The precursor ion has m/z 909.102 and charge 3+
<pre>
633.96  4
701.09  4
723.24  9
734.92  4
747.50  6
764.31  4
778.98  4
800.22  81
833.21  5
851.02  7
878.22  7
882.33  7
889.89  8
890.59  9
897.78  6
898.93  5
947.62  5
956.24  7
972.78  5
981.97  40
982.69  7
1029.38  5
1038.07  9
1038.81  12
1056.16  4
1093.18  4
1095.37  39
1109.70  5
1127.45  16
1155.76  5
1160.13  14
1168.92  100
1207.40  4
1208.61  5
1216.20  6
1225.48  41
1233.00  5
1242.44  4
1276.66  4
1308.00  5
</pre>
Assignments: y13++ 723.24 | b6 764.31 | y15++ 800.22 | b15++ 889.89 | y9 947.62 | y19++ 1038.07 | y20++ 1095.37 | b9 1127.45 | b20++ 1155.76 | y21++ 1168.92 | y11 1208.61 | y22++ 1225.48
Shortlist:
- [Delta:H(2)C(2)]-SYLFNIM[Oxidation]DTPGHVNFSDEVTAGLR (unlikely)

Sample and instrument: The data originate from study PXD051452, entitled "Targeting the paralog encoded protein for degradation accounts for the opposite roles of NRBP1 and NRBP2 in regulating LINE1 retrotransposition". The sample under study is from Homo sapiens. Sample details: strain: MCF-7; material: cells; extract: immunoprecipitate, in-gel trypsin digest. The peptides result from digestion with trypsin. Fragment masses are of low resolution, good to about 0.5 m/z.